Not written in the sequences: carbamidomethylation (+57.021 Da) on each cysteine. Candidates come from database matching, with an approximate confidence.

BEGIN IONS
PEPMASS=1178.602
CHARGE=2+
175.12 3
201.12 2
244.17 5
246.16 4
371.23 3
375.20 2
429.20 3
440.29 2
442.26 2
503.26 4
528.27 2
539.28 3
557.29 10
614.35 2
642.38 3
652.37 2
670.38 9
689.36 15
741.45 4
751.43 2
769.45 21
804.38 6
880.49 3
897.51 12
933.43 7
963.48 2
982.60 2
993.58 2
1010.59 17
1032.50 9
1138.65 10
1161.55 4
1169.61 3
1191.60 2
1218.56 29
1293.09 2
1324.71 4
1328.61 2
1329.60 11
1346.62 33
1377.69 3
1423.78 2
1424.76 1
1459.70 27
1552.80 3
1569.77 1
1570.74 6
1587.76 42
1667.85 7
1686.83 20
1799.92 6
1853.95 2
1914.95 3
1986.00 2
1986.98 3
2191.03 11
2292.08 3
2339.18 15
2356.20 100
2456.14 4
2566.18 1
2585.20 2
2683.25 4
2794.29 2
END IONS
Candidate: KLEADLVQIQGEVEDSVQEAR, near certain
PTMs: none | Calculated monoisotopic mass: 2355.1918 Da | Explained intensity: 86% | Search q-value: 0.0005 | Order taken from the database: K1-E3, S16-V17
Annotation: 175.12 y1; 246.16 y2; 371.23 b3; 375.20 y3; 429.20 int LEAD; 442.26 b4; 503.26 y4; 539.28 b5-H2O; 557.29 b5; 642.38 a6; 652.37 b6-H2O; 670.38 b6; 689.36 y6; 741.45 a7; 751.43 b7-H2O; 769.45 b7; 804.38 y7; 880.49 b8-NH3; 897.51 b8; 933.43 y8; 982.60 a9; 1010.59 b9; 1032.50 y9; 1138.65 b10; 1161.55 y10; 1169.61 precursor-H2O++; 1218.56 y11; 1324.71 b12; 1328.61 y12-H2O; 1329.60 y12-NH3; 1346.62 y12; 1423.78 b13; 1459.70 y13; 1570.74 y14-NH3; 1587.76 y14; 1667.85 b15; 1686.83 y15; 1799.92 y16; 1853.95 b17; 1914.95 y17; 2356.20 precursor

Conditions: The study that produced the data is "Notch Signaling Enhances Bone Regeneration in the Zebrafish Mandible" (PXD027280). Derived from Danio rerio. Conditions of this sample: material: regenerating mandible tissue. The protein sample was treated with trypsin for digestion. The instrument in this experiment was Q Exactive HF. Where isotope peaks gave a fragment's charge, it was converted to its singly charged m/z.